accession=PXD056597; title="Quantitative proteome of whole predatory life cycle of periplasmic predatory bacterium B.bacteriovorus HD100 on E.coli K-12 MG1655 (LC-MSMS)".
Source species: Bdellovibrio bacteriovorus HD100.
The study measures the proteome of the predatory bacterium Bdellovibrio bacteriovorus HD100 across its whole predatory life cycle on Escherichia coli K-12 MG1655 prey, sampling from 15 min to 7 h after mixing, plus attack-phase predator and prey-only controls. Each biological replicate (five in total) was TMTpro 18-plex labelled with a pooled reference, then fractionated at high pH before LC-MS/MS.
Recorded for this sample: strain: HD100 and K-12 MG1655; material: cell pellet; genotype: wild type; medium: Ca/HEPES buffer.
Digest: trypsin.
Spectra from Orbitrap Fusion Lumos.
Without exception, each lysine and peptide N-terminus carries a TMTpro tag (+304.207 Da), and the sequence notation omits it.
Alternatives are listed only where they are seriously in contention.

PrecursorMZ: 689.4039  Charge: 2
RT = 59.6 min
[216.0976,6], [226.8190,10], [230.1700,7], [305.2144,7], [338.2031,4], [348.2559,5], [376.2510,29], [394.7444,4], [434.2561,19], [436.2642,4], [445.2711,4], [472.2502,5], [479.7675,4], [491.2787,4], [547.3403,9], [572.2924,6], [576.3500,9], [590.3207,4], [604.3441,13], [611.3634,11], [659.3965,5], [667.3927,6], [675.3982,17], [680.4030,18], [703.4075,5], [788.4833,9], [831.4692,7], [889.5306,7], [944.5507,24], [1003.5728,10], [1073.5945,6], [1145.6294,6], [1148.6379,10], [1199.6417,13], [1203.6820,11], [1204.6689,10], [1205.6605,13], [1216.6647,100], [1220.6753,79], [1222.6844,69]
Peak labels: y5 (590.3207) | y6 +L (703.4075) | y7 +Q (831.4692) | y8 +I (944.5507) | b1 +E (434.2561) | b2 +I (547.3403) | b3 +Q (675.3982) | b4 +L (788.4833) | b5 +T (889.5306) | b6 +N (1003.5728) | b8 +IS (1203.6820) | y4-NH3 (472.2502) | prec-H2O 2+ (680.4030) | cleaved tag (305.2144)
Top hit: EIQLTNISR
ID confidence: 0.99
Modified residues: only the fixed ones
Chemical formula: C53[13C]7H105N15[15N]2O19
Calculated monoisotopic mass: 1376.7948 Da
Precursor error: -1.1 ppm
Explained intensity: 26%
Bond coverage: 7 of 8
Source protein: Succinate dehydrogenase subunit B (sdhB, Q6MRP9)
Position in protein: 232-240
Taxon: Bdellovibrio bacteriovorus
Observed mass: 1376.793 Da
Order not fixed by the main ion series: I7-S8